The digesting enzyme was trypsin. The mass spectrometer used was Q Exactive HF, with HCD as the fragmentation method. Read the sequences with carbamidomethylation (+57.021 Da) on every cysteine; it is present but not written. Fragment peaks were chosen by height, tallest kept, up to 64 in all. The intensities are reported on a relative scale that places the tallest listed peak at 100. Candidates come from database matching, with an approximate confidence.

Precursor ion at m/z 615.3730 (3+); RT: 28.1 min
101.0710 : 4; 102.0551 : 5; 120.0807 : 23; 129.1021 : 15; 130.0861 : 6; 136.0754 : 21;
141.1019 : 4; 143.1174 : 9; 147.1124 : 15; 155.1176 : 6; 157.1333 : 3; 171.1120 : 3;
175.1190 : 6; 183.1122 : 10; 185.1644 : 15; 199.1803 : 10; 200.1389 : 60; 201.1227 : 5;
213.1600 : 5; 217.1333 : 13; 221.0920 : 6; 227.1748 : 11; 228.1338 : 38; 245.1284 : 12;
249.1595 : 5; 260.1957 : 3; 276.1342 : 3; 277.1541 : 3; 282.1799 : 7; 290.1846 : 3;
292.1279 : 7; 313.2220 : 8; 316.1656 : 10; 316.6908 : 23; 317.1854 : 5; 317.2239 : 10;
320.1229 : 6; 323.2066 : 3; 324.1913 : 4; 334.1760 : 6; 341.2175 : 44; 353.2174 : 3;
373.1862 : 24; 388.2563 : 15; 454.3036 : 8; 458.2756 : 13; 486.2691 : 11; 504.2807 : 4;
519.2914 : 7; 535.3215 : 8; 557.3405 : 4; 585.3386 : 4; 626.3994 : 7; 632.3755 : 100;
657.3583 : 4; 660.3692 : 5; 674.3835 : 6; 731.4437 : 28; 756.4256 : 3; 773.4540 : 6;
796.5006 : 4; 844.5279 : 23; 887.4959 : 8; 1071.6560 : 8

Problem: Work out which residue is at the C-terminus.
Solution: The residue is lysine (K).

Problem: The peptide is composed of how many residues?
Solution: It contains 18 residues.

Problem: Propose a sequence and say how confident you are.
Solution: NLLIYGLGGIVVPFAGIK - 95%

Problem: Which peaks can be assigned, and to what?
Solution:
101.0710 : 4 [?]; 102.0551 : 5 [?]; 120.0807 : 23 [Imm-F]; 129.1021 : 15 [y1-H2O]; 130.0861 : 6 [y1-NH3]; 136.0754 : 21 [Imm-Y];
141.1019 : 4 [?]; 143.1174 : 9 [int(GL-CO)]; 147.1124 : 15 [y1]; 155.1176 : 6 [?]; 157.1333 : 3 [?]; 171.1120 : 3 [int(GL)];
175.1190 : 6 [?]; 183.1122 : 10 [?]; 185.1644 : 15 [int(IV-CO)]; 199.1803 : 10 [int(LL-CO)]; 200.1389 : 60 [a2]; 201.1227 : 5 [?];
213.1600 : 5 [int(IV)]; 217.1333 : 13 [int(PF-CO)]; 221.0920 : 6 [int(YG)]; 227.1748 : 11 [int(LL)]; 228.1338 : 38 [b2]; 245.1284 : 12 [int(PF)];
249.1595 : 5 [int(IY-CO)]; 260.1957 : 3 [y2]; 276.1342 : 3 [int(FAG)]; 277.1541 : 3 [int(IY)]; 282.1799 : 7 [?]; 290.1846 : 3 [?];
292.1279 : 7 [?]; 313.2220 : 8 [a3]; 316.1656 : 10 [int(PFA)]; 316.6908 : 23 [y6^2]; 317.1854 : 5 [?]; 317.2239 : 10 [?];
320.1229 : 6 [?]; 323.2066 : 3 [b3-H2O]; 324.1913 : 4 [b3-NH3]; 334.1760 : 6 [int(IYG)]; 341.2175 : 44 [b3]; 353.2174 : 3 [?];
373.1862 : 24 [int(PFAG)]; 388.2563 : 15 [y4]; 454.3036 : 8 [b4]; 458.2756 : 13 [?]; 486.2691 : 11 [int(PFAGI)]; 504.2807 : 4 [?];
519.2914 : 7 [?]; 535.3215 : 8 [y5]; 557.3405 : 4 [?]; 585.3386 : 4 [?]; 626.3994 : 7 [?]; 632.3755 : 100 [y6];
657.3583 : 4 [b6-NH3]; 660.3692 : 5 [?]; 674.3835 : 6 [b6]; 731.4437 : 28 [y7]; 756.4256 : 3 [?]; 773.4540 : 6 [?];
796.5006 : 4 [?]; 844.5279 : 23 [?]; 887.4959 : 8 [?]; 1071.6560 : 8 [?]

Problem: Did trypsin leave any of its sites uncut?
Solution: None present.

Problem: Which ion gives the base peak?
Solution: The ion at m/z 632.3755 is y6, corresponding to the last 6 residues (PFAGIK), charge 1+.

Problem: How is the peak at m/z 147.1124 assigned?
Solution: The signal at m/z 147.1124 corresponds to y1, namely the last residue (K), charge 1+.